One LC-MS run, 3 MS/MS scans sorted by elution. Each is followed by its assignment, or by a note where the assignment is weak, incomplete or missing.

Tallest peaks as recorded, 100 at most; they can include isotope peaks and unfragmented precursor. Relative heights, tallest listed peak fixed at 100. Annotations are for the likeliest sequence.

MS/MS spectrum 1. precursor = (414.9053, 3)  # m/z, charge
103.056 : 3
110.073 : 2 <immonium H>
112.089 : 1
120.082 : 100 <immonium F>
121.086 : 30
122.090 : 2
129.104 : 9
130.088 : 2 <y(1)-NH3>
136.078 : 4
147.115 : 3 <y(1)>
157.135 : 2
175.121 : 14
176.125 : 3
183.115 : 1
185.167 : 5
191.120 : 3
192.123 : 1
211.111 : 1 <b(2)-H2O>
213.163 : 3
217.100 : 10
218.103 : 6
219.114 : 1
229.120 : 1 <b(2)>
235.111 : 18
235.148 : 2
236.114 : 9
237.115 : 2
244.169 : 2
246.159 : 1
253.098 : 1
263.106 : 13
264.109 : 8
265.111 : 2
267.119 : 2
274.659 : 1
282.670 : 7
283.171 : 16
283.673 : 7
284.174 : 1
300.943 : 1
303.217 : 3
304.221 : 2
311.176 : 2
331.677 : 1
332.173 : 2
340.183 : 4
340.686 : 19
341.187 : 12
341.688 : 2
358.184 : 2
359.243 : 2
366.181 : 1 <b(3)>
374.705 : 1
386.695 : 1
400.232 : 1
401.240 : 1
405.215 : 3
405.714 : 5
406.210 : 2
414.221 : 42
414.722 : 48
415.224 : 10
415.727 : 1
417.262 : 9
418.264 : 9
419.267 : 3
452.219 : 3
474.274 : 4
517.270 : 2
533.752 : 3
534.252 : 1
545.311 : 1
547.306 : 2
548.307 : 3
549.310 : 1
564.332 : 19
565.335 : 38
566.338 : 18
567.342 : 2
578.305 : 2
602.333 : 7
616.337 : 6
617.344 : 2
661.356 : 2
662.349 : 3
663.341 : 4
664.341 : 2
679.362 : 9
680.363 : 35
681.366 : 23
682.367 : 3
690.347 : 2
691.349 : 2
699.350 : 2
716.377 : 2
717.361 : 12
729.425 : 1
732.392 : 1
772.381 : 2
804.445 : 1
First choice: LDHVFEQVKK (85%)

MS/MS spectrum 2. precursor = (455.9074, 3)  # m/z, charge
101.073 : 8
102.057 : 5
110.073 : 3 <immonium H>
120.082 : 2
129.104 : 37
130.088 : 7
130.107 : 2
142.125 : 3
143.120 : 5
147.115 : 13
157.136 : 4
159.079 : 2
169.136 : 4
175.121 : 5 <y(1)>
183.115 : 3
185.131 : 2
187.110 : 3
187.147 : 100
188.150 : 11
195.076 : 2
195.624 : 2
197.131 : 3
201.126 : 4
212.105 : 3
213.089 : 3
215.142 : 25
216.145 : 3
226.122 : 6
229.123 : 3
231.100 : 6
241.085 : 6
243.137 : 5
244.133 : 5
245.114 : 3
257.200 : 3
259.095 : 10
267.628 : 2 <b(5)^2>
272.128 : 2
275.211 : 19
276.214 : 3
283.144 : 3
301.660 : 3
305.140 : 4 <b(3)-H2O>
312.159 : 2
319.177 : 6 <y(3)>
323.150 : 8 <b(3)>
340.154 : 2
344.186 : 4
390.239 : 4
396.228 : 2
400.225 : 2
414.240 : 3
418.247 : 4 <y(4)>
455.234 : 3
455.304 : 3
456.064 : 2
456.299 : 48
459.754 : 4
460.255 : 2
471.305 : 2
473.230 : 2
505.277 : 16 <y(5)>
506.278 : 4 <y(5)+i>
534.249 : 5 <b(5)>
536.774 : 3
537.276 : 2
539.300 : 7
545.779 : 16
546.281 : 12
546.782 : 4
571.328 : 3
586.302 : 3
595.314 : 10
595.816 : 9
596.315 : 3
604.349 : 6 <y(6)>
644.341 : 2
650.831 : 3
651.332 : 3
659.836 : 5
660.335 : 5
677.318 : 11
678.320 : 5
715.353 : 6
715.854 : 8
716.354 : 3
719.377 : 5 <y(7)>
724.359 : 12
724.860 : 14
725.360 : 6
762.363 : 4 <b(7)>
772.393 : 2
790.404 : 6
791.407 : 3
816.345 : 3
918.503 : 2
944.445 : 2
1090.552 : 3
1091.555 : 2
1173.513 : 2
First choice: HANPNLDVSVGSR (90%)

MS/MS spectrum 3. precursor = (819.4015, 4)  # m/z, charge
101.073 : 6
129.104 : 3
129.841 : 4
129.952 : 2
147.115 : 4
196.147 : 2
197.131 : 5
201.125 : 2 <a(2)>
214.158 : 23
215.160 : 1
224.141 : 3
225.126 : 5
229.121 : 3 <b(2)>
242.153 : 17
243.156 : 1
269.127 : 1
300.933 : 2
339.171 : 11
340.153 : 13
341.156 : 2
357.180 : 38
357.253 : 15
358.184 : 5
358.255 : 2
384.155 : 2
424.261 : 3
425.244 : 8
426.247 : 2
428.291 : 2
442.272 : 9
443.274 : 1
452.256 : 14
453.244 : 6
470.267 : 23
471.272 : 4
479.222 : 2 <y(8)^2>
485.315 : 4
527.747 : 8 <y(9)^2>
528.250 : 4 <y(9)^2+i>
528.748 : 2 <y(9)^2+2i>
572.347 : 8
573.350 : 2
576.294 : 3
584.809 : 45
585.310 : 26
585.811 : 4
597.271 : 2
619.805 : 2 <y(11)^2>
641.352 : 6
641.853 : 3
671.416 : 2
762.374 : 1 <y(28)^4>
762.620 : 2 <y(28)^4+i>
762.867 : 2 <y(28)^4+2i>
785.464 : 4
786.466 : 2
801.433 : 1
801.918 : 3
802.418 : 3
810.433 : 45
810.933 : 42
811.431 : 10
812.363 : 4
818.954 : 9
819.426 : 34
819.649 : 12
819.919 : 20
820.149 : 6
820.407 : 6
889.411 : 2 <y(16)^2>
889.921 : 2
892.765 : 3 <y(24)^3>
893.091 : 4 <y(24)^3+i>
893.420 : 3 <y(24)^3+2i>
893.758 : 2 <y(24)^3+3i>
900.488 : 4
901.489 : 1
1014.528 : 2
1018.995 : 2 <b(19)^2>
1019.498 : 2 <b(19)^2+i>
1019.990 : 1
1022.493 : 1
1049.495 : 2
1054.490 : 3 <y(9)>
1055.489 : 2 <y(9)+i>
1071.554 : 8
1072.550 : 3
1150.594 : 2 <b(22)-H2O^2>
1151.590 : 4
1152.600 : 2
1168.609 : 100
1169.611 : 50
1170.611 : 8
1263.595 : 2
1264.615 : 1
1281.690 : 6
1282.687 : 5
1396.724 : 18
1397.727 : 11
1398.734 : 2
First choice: LDANGKPTTELNDKGGYFDLAPHDMGENVR (60%)
Likely also present: QIDLPGNDNVSGAPLK [z=2] - 147.12 = y(1), 242.15 = b(2), 357.18 = b(3), 357.25 = y(3), 428.29 = y(4), 470.27 = b(4), 485.32 = y(5), 572.35 = y(6), 671.42 = y(7), 785.46 = y(8), 900.49 = y(9), 1014.53 = y(10), 1071.55 = y(11), 1168.61 = y(12), 1281.69 = y(13), 1396.72 = y(14)

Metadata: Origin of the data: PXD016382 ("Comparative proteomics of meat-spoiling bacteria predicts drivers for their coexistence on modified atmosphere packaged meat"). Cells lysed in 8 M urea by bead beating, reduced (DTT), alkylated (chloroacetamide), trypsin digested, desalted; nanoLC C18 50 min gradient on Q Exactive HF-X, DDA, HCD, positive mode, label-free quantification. Sample conditions: material: bacterial cells; medium: meat simulation medium; time: exponential growth phase. The digesting enzyme was trypsin. Instrument = Q Exactive HF-X; fragmentation = HCD.